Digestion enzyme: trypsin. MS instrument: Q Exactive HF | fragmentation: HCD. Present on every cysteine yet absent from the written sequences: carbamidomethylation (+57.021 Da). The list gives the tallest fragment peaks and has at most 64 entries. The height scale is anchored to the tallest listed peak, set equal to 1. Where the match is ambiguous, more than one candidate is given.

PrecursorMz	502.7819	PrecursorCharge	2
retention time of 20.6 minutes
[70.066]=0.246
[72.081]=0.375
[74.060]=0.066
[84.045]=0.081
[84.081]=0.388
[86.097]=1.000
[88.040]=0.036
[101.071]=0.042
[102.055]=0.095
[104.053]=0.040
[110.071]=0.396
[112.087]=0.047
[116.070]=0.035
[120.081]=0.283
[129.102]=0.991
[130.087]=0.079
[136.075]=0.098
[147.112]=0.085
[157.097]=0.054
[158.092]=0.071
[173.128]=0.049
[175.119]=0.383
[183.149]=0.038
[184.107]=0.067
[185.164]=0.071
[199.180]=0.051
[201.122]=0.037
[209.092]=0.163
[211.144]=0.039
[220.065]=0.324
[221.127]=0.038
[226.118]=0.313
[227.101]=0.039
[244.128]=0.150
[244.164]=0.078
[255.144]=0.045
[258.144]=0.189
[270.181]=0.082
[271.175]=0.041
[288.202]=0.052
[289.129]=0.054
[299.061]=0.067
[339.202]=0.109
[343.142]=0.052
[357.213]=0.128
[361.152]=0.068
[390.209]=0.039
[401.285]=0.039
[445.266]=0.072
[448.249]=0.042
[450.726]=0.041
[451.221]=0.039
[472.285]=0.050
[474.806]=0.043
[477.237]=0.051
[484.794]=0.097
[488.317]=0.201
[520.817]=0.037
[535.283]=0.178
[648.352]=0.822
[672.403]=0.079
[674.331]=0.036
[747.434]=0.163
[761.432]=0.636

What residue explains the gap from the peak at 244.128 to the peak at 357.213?
A residue mass of 113.084, that of leucine or isoleucine (L/I), matches the observed gap of 113.085.

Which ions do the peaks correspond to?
{"175.119": "y1 +R", "288.202": "y2 +I", "401.285": "y3 +L", "488.317": "y4 +S", "648.352": "y5 +C", "761.432": "y6 +L", "445.266": "y7²⁺ +K", "244.128": "b2 +DK", "357.213": "b3 +L", "158.092": "y1-NH3", "271.175": "y2-NH3", "226.118": "b2-H2O", "227.101": "b2-NH3", "339.202": "b3-H2O", "88.040": "a1", "173.128": "internal SL-CO", "201.122": "internal SL", "343.142": "internal LCS-H2O", "361.152": "internal LCS", "84.081": "imm K-NH3", "86.097": "imm L/I", "112.087": "imm R-NH3"}

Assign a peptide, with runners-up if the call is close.
DKLCSLIR, 99%

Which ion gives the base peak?
The ion imm L/I accounts for m/z 86.097: the immonium ion of leucine or isoleucine.